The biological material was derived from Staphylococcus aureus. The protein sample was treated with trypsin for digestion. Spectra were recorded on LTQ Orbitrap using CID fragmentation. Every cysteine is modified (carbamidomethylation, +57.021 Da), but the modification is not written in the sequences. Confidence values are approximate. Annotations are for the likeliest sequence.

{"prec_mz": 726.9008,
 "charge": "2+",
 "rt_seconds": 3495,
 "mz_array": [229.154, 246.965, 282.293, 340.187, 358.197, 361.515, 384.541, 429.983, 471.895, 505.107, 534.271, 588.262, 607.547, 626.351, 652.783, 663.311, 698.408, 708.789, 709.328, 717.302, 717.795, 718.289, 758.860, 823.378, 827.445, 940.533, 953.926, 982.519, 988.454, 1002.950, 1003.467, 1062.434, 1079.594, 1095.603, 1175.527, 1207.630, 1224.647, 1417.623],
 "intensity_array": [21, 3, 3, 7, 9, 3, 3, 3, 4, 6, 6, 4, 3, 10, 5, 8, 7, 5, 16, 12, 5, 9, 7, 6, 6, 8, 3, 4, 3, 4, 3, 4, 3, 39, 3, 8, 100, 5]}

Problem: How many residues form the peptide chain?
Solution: Length: 13 residues.

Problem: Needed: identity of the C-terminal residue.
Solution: Residue: leucine or isoleucine (L/I).

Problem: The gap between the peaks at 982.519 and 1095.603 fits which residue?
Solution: Spacing 113.084 -> leucine or isoleucine (L/I), residue mass 113.084.

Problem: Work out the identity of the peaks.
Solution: y2 = 229.154, y3-H2O = 340.187, y3 = 358.197, b6 = 626.351, y6 = 698.408, y7 = 827.445, y8 = 940.533, b9 = 982.519, b10 = 1095.603, b11-NH3 = 1207.630, b11 = 1224.647

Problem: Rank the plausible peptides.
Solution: LGNEVLENLIEPL
Confidence in the match: very high, 99%
Competing matches: none

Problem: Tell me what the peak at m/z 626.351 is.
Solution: Assignment for m/z 626.351: b6, i.e. the first 6 residues (LGNEVL), charge 1+.

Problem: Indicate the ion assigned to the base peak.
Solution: m/z 1224.647 is assigned as b11, that is, the first 11 residues (LGNEVLENLIE), charge 1+.

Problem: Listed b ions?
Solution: b6, b9, b10 and b11.

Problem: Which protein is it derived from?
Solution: Coproporphyrinogen III oxidase (CNH36_09845, A0AAU8WSF9), residues 154 to 166; number of other genes with the same peptide: 14.